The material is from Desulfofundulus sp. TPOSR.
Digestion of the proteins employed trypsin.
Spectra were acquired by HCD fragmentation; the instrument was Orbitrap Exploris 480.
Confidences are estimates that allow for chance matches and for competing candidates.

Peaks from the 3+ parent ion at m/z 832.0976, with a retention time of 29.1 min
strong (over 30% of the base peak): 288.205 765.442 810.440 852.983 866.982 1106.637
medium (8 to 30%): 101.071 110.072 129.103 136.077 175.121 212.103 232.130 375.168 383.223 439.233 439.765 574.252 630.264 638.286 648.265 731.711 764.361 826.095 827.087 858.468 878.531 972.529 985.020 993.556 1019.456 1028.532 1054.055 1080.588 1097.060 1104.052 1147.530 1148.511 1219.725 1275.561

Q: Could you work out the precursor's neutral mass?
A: By the relation M = (m/z − 1.00728) × 3, M is 2493.271 Da.

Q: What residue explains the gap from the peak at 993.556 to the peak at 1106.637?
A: Taking the difference yields 113.081, in agreement with leucine or isoleucine (L/I), residue mass 113.084.

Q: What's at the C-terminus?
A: Residue: arginine (R).

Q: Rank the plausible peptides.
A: TTVHSYTNDQQILDLPHKDLR, almost certain

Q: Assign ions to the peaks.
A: y1 at 175.121, y2 at 288.205, y6 at 765.442, y6^2 at 383.223, y7 at 878.531, y7^2 at 439.765, y8 at 993.556, y9 at 1106.637, y10 at 1219.725, y16^2 at 985.020, y17^2 at 1028.532, y18^2 at 1097.060, y18^3 at 731.711, b4 at 439.233, b9 at 1019.456, b10 at 1147.530, b10^2 at 574.252, b11 at 1275.561, b11^2 at 638.286, b19^2 at 1104.052, p-H2O^3 at 826.095, imm Q at 101.071, imm H at 110.072, imm Y at 136.077